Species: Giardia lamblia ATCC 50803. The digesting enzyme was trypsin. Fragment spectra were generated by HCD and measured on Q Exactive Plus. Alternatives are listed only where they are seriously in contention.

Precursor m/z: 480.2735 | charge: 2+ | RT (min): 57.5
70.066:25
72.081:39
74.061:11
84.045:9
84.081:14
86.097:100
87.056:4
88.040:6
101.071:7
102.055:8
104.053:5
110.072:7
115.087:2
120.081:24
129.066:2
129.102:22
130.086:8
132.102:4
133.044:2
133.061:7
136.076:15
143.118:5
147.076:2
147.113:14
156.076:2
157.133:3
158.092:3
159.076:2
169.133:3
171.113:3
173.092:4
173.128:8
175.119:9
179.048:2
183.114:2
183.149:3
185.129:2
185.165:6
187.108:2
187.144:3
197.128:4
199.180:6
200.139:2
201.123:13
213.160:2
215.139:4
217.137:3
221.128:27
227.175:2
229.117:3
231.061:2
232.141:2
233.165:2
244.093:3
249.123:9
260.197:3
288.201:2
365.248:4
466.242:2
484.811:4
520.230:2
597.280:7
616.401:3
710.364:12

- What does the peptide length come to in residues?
  It has 8 residues.

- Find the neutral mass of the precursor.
  First m/z − 1.00728, then × 2: 958.532 Da.

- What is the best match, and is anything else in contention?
  - DDLKDLLK (confidence 90%)
- DDIKDLLK (confidence 5%)
Leucine and isoleucine cannot be told apart here.

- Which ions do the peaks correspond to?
    84.081 imm K-NH3
  86.097 imm L/I
  88.040 a1
  129.102 y1-H2O
  130.086 y1-NH3
  147.113 y1
  231.061 b2
  260.197 y2
  365.248 y6^2
  616.401 y5